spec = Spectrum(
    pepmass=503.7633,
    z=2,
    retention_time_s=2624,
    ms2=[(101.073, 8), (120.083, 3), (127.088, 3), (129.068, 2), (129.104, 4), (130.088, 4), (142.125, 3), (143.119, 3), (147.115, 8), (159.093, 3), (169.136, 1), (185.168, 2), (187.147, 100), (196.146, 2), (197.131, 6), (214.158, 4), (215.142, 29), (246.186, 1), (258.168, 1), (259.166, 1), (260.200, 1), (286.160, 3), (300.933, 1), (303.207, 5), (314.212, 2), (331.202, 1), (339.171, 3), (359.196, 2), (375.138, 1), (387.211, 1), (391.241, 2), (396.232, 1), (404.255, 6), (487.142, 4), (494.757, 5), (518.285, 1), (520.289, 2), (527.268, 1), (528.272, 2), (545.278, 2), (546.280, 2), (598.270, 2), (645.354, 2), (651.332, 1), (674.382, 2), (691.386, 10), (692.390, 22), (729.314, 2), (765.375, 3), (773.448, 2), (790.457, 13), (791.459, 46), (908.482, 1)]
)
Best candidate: QINMEMIK
Estimated confidence: 90%
Runners-up: none found
Formula: C42H75N11O13S2
Error: +13.2 ppm
Explained intensity: 14%
Bond coverage: 6 of 7
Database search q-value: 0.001
Protein match: Ornithine carbamoyltransferase (argF, A0AAW9K323)
Observed mass: 1005.512 Da
Order not fixed by the main ion series: Q1-I2
Fragment matches: a1 = 101.073; y1 = 147.115; p-H2O²⁺ = 494.757; y1-H2O = 129.104; y1-NH3 = 130.088; a2 = 214.158; y6 = 765.375; b3-NH3 = 339.171; b6-H2O = 729.314; b5-H2O = 598.270; y4 = 520.289; y3 = 391.241; y5 = 651.332; y2 = 260.200

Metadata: Sample details: material: bacterial cells; medium: meat simulation medium; time: exponential growth phase. Proteolysis: trypsin. Spectra from Q Exactive HF-X, fragmentation method HCD.